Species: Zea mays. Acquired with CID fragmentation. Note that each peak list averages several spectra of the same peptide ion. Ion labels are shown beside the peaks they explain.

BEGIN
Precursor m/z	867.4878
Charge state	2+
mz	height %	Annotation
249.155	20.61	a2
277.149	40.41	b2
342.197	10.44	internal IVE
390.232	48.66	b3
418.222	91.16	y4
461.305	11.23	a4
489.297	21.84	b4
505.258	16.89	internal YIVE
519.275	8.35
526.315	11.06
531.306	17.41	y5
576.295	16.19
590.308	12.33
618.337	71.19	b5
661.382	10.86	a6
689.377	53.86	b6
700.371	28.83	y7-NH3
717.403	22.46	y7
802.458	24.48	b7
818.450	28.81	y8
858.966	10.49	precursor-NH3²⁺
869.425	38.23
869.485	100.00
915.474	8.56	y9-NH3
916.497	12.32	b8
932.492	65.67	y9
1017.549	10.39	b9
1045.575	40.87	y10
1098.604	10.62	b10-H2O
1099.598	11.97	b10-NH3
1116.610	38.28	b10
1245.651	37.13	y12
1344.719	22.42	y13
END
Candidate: LYIVEALNTVSLPSSK
Reliability: confident
Runners-up: n/a
PTMs: none; Monoisotopic mass: 1732.9611 Da